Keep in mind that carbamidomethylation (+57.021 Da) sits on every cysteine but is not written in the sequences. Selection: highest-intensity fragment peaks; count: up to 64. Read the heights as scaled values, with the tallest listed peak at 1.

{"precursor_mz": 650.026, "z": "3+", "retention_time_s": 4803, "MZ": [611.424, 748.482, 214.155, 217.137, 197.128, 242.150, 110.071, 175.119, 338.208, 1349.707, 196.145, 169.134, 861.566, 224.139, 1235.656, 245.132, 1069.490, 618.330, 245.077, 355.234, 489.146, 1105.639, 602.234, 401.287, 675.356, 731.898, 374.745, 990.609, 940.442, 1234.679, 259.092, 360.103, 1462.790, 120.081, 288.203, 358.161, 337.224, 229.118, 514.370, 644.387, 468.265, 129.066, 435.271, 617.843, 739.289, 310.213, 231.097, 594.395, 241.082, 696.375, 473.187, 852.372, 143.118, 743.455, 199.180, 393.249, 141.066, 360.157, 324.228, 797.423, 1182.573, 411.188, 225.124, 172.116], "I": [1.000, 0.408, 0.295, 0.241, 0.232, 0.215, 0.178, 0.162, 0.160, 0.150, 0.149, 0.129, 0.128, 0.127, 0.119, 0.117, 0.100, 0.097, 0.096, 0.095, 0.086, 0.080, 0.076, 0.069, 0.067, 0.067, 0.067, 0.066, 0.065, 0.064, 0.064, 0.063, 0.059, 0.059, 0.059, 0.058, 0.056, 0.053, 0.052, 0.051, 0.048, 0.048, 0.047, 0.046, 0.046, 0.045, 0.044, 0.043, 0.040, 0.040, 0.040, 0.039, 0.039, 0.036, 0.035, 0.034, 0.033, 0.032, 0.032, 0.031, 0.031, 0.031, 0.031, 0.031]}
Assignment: QLLMLDEDEIHPLLIR
ID confidence: very strong, 99%
Modifications: none
Chemical formula: C87H146N22O26S
Protein: Ras/Rap GTPase-activating protein SynGAP (SYNGAP1, Q96PV0)
Residues: 55-70
Measured neutral mass: 1947.056 Da
Order not fixed by the main ion series: Q1-L2
Peak annotations:
y5	611.424
y6	748.482
a2	214.155
internal LM-28	217.137
b2	242.150
imm(H)	110.071
y1	175.119
b3-17	338.208
y11	1349.707
y7	861.566
b2-18	224.139
internal LM	245.132
b9-18	1069.490
internal DE	245.077
b3	355.234
internal DEDE	489.146
y9	1105.639
y3	401.287
y11^2	675.356
y12^2	731.898
y6^2	374.745
y8	990.609
b8-18	940.442
y10	1234.679
internal DED	360.103
y12	1462.790
y2	288.203
internal LDE	358.161
b3-18	337.224
internal LD	229.118
y4	514.370
b4-18	468.265
y10^2	617.843
y5-17	594.395
b6-18	696.375
internal LDED	473.187
internal MLD	360.157
internal PLL	324.228
y13^2	797.423
b10-18	1182.573
b2-17	225.124

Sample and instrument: The biological source of the sample is Homo sapiens. Sample details: clinical group: histologically normal; time: adult; material: frontal cortex; extract: basic reversed-phase peptide fractionation; method: basic reversed-phase fractionation, LTQ Orbitrap Elite; fraction: 17. Fragmentation was carried out by HCD.